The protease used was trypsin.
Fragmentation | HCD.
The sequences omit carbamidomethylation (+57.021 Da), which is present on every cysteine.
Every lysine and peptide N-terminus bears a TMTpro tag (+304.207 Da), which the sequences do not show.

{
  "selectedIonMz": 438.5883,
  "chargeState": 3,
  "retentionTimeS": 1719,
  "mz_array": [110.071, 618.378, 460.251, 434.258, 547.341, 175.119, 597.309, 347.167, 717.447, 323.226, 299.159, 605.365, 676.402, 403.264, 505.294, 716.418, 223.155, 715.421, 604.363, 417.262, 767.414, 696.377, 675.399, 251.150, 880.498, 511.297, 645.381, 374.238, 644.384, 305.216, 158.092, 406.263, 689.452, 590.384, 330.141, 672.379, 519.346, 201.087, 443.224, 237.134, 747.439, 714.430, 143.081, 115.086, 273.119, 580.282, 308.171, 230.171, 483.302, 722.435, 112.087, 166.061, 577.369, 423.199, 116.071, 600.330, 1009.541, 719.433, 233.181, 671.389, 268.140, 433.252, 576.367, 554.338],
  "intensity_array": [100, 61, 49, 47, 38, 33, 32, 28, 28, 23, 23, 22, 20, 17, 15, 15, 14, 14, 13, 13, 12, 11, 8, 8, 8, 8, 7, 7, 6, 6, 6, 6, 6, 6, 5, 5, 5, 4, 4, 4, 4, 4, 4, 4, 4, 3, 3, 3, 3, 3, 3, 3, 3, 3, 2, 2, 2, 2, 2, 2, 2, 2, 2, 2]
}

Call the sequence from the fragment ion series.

The uncharged mass of the precursor at m/z 438.5883 (3+) is 1312.743 Da.

y ladder (C-terminus first), start = water + proton (19.018):
y1 175.119: +156.101 = R
y3 347.167: +172.048 = a gap consistent with D + G
y4 460.251: +113.084 = L/I
y5 597.309: +137.058 = H
y6 696.377: +99.068 = V
y7 767.414: +71.037 = A
y8 880.498: +113.084 = L/I
Spacing between the final y ion and MH+: 433.25 = E with the terminal +304.21

b series, reading in from the N-terminus, initial value a proton (1.007):
b1 434.258: +433.251 = E with the terminal +304.21
b2 547.341: +113.083 = L/I
b3 618.378: +71.037 = A
b4 717.447: +99.069 = V

These steps get as far as ELAVHL[172.048 Da]R, leaving the gaps open. L = Leu or Ile.

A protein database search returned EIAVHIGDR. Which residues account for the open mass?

172.048: GD, 172.048 by calculation
Total: 1312.742 Da calculated, 1312.743 Da from the precursor.

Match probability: 0.99
Fragment matches:
110.071: H immonium
112.087: R-NH3 immonium
158.092: y1-NH3
175.119: y1
223.155: int(HI-CO)
237.134: int(VH)
251.150: int(HI)
273.119: y2-NH3
299.159: y5 2+
305.216: intact tag
308.171: int(AVH)
330.141: y3-NH3
347.167: y3
406.263: a1
423.199: int(HIGD)
434.258: b1
443.224: y4-NH3
460.251: y4
519.346: a2
547.341: b2
580.282: y5-NH3
590.384: a3
597.309: y5
618.378: b3
689.452: a4
696.377: y6
717.447: b4
767.414: y7
880.498: y8